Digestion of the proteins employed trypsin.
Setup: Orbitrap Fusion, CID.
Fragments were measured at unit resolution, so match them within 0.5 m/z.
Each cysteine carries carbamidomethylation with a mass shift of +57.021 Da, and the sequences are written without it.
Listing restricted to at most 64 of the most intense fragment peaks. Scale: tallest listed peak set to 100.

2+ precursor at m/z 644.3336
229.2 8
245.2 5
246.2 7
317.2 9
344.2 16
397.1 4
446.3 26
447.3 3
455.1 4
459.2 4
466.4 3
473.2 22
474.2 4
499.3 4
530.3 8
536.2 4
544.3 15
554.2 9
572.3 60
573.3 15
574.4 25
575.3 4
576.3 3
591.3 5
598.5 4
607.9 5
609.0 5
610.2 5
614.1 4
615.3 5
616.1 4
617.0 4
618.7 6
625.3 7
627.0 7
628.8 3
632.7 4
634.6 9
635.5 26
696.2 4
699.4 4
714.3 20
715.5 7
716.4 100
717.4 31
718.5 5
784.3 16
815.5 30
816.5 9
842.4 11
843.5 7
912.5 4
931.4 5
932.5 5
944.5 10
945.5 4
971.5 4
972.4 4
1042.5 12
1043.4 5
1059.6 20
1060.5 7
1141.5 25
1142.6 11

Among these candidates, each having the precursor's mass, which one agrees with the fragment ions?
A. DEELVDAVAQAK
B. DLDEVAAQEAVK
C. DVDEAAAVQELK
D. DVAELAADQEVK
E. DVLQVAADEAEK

Option: B; peptide: DLDEVAAQEAVK. Matched b and y ions: 3 for A, 18 for B, 5 for C, 4 for D and 2 for E.

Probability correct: 99%
Assignments:
  246.2 y2
  317.2 y3
  344.2 b3
  446.3 y4
  447.3 y4 M+1
  455.1 b4-H2O
  473.2 b4
  474.2 b4 M+1
  530.3 y10(2+)
  544.3 a5
  554.2 b5-H2O
  572.3 b5
  573.3 b5 M+1
  574.4 y5
  575.3 y5 M+1
  615.3 a6
  625.3 b6-H2O
  635.5 prec-H2O(2+)
  699.4 y7-NH3
  714.3 b7
  715.5 b7 M+1
  716.4 y7
  717.4 y7 M+1
  815.5 y8
  816.5 y8 M+1
  842.4 b8
  843.5 b8 M+1
  944.5 y9
  945.5 y9 M+1
  971.5 b9
  1042.5 b10
  1043.4 b10 M+1
  1059.6 y10
  1060.5 y10 M+1
  1141.5 b11
  1142.6 b11 M+1